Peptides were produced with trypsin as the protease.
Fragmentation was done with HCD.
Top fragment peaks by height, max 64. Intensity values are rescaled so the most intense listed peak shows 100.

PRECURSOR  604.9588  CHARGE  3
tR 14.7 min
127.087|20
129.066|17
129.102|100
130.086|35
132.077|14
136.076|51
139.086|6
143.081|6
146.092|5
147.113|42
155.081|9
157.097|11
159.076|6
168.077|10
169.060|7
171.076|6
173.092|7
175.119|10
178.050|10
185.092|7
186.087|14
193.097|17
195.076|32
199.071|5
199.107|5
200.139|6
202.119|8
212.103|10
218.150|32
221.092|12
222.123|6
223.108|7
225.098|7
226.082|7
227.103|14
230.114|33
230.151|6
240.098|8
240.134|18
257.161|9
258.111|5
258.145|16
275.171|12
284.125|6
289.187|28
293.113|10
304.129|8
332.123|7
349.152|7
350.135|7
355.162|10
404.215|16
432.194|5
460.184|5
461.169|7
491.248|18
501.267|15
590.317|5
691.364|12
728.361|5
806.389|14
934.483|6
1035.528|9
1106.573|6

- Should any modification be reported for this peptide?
  Yep: deamidation on N14.

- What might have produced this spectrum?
  TQQGYEATKDTVSN(deam)AAK - high, 99%

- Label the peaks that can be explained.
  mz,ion
147.113,y1 +K
218.150,y2 +A
289.187,y3 +A
404.215,y4 +N(deam)
491.248,y5 +S
590.317,y6 +V
691.364,y7 +T
806.389,y8 +D
934.483,y9 +K
1035.528,y10 +T
1106.573,y11 +A
230.114,b2 +TQ
129.102,y1-H2O
130.086,y1-NH3
200.139,y2-H2O
212.103,b2-H2O
202.119,a2
258.111,int N(deam)AA
332.123,int GYE-H2O
349.152,int QGY
350.135,int GYE
136.076,imm(Y)